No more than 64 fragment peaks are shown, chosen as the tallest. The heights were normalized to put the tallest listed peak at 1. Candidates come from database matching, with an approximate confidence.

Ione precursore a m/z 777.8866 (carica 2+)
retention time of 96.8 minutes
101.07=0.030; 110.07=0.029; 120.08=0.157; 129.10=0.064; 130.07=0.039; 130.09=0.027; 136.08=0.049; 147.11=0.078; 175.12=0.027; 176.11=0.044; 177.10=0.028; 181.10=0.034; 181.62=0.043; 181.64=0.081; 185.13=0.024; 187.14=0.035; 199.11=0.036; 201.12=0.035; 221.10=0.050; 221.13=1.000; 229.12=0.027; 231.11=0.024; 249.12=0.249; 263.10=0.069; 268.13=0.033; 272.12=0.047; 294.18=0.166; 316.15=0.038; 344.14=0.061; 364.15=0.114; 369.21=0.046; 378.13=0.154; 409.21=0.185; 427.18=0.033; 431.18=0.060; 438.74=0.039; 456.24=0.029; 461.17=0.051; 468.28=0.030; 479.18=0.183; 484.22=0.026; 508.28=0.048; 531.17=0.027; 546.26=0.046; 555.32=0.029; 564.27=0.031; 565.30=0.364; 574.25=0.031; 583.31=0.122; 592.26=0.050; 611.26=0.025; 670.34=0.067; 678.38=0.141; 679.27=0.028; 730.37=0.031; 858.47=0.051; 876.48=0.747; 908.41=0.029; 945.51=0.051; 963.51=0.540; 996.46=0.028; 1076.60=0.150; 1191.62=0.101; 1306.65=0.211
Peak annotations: y_1 = 147.11, y_2 = 294.18, y_3 = 409.21, y_4 = 508.28, y_5 = 565.30, y_6 = 678.38, y_8 = 876.48, y_8^2+ = 438.74, y_9 = 963.51, y_10 = 1076.60, y_11 = 1191.62, y_12 = 1306.65, b_2 = 249.12, b_3 = 364.15, b_4 = 479.18, b_5 = 592.26, y_1-H2O = 129.10, y_1-NH3 = 130.09, y_8-H2O = 858.47, y_9-H2O = 945.51, b_2-H2O = 231.11, b_4-H2O = 461.17, b_5-H2O = 574.25, a_2 = 221.13, a_5 = 564.27, int. PT-H2O = 181.10, int. PT = 199.11, int. LS = 201.12, int. DL = 229.12, int. FD = 263.10, int. GVD = 272.12, int. DLS = 316.15, int. DDL = 344.14, int. PTIG = 369.21, int. FDD = 378.13, int. DDLS = 431.18, int. PTIGV = 468.28, int. PTIGVD = 583.31, F immonium = 120.08
Top hit: TFDDLSPTIGVDFK
Estimated confidence: near certain, 99%
Formula: C71H107N15O24; Calculated monoisotopic mass: 1553.7613 Da; Mass error: -1.7 ppm; Observed mass: 1553.759 Da; Cleavage: one end was not made by the enzyme

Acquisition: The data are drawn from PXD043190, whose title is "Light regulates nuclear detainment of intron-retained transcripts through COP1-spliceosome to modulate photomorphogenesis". Source organism: Arabidopsis thaliana. Enzymatic digestion was performed using trypsin. For these measurements the instrument was Orbitrap Fusion and fragmentation was done by HCD.